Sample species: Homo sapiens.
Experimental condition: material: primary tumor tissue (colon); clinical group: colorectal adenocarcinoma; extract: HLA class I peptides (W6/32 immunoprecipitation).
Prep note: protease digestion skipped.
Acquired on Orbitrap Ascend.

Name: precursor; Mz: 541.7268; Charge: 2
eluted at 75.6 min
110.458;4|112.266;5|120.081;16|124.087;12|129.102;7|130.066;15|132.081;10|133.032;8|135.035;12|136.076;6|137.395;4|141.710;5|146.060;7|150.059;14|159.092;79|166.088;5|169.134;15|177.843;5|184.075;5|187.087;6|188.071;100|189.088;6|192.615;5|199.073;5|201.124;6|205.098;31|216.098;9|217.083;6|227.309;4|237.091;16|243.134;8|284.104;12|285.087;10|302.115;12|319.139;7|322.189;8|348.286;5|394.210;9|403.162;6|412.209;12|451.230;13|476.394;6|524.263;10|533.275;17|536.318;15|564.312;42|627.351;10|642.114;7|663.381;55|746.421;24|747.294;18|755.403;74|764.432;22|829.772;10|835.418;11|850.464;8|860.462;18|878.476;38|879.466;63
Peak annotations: {"150.059": "y1 +M", "237.091": "y2 +S", "217.083": "b2 +SE", "403.162": "b3 +W", "747.294": "b6 +TNE", "199.073": "b2-H2O", "189.088": "a2", "159.092": "imm W"}
Candidate: SEWTNEVSM (99%)
Modified residues: none
Theoretical neutral mass: 1081.4386 Da
Intensity explained: 15%
Bonds covered: 5 of 8
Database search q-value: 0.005
Protein's organism: Homo sapiens
Neutral mass: 1081.439 Da